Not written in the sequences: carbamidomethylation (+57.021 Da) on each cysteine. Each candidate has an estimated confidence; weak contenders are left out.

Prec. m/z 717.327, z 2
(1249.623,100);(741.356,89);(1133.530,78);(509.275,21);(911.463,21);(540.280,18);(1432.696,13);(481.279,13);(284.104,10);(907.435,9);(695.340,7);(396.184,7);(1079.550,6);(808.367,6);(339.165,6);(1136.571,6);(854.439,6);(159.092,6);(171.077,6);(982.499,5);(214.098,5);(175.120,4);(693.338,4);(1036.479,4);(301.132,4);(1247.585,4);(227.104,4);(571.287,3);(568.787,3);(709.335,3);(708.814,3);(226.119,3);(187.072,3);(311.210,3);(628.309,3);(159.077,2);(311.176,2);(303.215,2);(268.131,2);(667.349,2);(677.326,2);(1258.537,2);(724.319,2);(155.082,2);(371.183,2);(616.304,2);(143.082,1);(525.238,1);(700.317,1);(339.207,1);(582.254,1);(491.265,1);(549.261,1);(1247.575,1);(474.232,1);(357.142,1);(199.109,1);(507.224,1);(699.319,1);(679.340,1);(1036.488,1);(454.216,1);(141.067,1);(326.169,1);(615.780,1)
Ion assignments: y1 +R = 175.120 | y2 +K = 303.215 | y5 +CTE = 693.338 | y6 +D = 808.367 | y7 +V = 907.435 | y7^2 = 454.216 | y8 +E = 1036.479 | y9 +P = 1133.530 | y10 +N = 1247.575 | b2 +WN = 301.132 | y10-NH3^2 = 615.780 | b2-NH3 = 284.104 | parent-NH3^2 = 708.814 | imm W = 159.092
Hits:
1) WNPEVDCTEKR (prob. 99%)
PTMs: only the fixed ones | Calculated monoisotopic mass: 1432.6405 Da | Bond coverage: 8 of 10 | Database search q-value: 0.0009 | From protein: Complement factor H-related protein 5 (CFHR5, Q9BXR6) | Protein positions: 375-385 | Protein's organism: Homo sapiens | Order not shown by the fragments: C7-E9

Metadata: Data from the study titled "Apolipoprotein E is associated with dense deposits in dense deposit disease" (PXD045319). Sampled organism(s): Homo sapiens. The sample: material: laser-microdissected glomeruli (FFPE kidney biopsy); clinical group: dense deposit disease. The protein sample was treated with trypsin for digestion.